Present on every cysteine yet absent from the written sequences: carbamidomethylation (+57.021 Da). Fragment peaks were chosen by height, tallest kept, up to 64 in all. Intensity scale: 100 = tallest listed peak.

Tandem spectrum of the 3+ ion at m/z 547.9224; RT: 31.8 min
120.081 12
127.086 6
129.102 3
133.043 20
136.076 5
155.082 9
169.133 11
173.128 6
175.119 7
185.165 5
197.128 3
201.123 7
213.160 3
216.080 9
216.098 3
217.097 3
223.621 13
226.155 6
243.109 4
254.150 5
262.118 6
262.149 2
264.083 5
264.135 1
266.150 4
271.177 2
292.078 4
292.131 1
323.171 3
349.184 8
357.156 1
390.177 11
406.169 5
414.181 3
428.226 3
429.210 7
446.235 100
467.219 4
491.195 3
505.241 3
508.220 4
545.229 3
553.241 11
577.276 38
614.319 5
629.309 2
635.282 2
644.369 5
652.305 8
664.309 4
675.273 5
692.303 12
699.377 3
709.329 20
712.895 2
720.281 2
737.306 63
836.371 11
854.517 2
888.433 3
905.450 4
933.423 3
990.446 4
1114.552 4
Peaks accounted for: Imm-F (120.081), int GP-CO (127.086), Imm-C(cam) (133.043), Imm-Y (136.076), int GP (155.082), int PV-CO (169.133), y1 (175.119), int PV (197.128), y4 2+ (223.621), int NQ (243.109), int VGP (254.150), b2 (262.118), y2 (262.149), int CM-CO (264.083), int QY-CO (264.135), int CM (292.078), int QY (292.131), y3 (349.184), int PVC (357.156), b3 (390.177), int NQY (406.169), int GPVC (414.181), y4-H2O (428.226), y4-NH3 (429.210), y4 (446.235), y8 2+ (467.219), int NQYV (505.241), b4 (553.241), y5 (577.276), b5-NH3 (635.282), b5 (652.305), b6-NH3 (692.303), b6 (709.329), y6-NH3 (720.281), y6 (737.306), y7 (836.371), b8-NH3 (888.433), b8 (905.450), y8 (933.423), y9 (990.446)
Ranked matches:
1. FNQYVGPVCMPSSR	firm
Calculated monoisotopic mass: 1640.7439 Da | Mass error: +0.9 ppm | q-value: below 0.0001 | Protein: Peptidase S1 domain-containing protein (NEZAVI_LOCUS10083, A0A9P0HG25) | Location: 129-142 | Observed mass: 1640.745 Da

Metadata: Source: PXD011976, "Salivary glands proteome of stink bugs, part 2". The analysed material came from Nezara viridula. Recorded for this sample: material: salivary glands; sex and stage: mature female; extract: soluble protein extract, trypsin digest. The proteins had been digested by trypsin. Acquired on Q Exactive Plus.